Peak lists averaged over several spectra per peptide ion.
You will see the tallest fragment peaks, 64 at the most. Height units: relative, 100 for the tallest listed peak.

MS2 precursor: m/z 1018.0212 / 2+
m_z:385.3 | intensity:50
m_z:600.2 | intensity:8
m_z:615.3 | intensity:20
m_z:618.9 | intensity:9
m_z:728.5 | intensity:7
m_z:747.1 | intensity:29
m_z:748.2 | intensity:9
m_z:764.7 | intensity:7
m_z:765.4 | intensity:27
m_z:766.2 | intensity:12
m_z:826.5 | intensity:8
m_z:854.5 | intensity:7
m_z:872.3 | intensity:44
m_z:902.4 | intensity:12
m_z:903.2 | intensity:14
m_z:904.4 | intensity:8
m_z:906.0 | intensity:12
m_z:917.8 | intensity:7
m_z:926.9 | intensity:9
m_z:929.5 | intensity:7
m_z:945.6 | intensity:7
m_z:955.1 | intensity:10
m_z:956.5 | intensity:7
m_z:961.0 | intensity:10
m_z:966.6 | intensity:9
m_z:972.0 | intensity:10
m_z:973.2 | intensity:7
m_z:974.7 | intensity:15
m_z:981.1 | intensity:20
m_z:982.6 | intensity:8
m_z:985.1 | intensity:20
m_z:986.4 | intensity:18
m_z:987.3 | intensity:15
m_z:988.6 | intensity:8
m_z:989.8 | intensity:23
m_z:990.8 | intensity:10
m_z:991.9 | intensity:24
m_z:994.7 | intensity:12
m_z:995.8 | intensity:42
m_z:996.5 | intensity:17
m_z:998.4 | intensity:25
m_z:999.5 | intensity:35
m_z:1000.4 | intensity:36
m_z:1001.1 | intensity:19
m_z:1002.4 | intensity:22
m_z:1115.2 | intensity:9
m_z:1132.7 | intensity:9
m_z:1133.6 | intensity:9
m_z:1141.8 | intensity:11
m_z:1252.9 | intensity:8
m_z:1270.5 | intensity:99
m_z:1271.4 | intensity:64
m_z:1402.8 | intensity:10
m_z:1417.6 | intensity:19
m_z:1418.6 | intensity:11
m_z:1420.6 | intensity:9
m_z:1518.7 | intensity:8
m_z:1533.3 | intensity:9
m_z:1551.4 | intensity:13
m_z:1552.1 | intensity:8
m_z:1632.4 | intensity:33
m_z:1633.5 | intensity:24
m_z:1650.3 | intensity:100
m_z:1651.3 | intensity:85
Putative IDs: {"DC[+57.0215]LQTFPSAISSIMVPLR": "secure"}
Modifications: carbamidomethylation on C2
Formula: C89H147N23O27S2
Matched intensity: 33%
Protein match: Intracellular protein transport protein uso1 (uso1, Q09857)
Location: 152-169
Protein's organism: Schizosaccharomyces pombe
Labelled peaks:
385.3  y3
600.2  b5-H2O
615.3  y5
728.5  y6
747.1  b6-H2O
765.4  b6
902.4  y8
998.4  y9-NH3
1002.4  b9-H2O
1133.6  b10
1270.5  y12
1271.4  y12 iso1
1417.6  y13
1418.6  y13 iso1
1420.6  b13
1518.7  y14

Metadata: Species sampled: Schizosaccharomyces pombe. MS2 fragmentation method: CID. Low-resolution MS/MS; allow 0.5 m/z on fragment masses.